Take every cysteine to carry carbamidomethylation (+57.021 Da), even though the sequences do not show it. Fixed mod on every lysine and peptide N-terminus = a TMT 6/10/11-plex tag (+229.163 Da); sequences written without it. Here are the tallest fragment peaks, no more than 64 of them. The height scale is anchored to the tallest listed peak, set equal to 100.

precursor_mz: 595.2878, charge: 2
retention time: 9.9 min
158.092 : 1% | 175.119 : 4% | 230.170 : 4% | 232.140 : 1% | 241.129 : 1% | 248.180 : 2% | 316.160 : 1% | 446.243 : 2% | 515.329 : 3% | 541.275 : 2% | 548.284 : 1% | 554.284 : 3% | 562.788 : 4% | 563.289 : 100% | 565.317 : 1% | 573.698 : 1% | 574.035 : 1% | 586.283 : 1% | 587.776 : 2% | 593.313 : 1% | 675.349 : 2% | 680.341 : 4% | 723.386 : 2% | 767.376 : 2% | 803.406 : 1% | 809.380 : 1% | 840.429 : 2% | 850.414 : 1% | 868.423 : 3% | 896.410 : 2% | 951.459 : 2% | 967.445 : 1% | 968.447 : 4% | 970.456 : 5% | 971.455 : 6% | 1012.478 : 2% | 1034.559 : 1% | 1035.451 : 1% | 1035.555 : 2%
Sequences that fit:
  SEFSSTM(ox)R - 90%
Monoisotopic mass: 1188.5648 Da
Bond coverage: 6 of 7
Protein: 2-oxoisovalerate dehydrogenase subunit alpha (CTHT_0043530, G0S8V2)
Protein positions: 64-71
Organism: Chaetomium thermophilum
Measured neutral mass: 1188.561 Da
Residues whose order the peaks leave open: S1-E2
Assignments: precursor-CH4SO^2 = 563.29, y1 = 175.12, tag ion = 230.17, b4 = 680.34, b6 = 868.42, b5 = 767.38, b2 = 446.24, a6 = 840.43, b7-CH4SO = 951.46, b6-H2O = 850.41, a3 = 565.32, b3 = 593.31, precursor-H2O^2 = 586.28, y7-CH4SO = 809.38, y1-NH3 = 158.09

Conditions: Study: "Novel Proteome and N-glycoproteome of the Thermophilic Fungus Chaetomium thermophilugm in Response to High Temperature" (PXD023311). In terms of species, the sample is from Thermochaetoides thermophila. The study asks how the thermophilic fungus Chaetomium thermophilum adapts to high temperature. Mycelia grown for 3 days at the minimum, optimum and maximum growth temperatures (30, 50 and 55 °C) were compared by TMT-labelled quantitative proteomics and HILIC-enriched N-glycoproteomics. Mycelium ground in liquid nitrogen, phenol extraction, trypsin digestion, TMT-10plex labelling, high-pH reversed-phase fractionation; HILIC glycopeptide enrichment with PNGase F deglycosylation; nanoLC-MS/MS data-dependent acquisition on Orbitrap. Recorded for this sample: strain: CGMCC 3.17990; material: mycelium; medium: CCM medium; time: 3 days growth; temperature: 30, 50 and 55 °C mixed in one TMT set; fraction: 13. Proteolysis was carried out with trypsin. Spectra were acquired by HCD fragmentation; the instrument was Q Exactive Plus.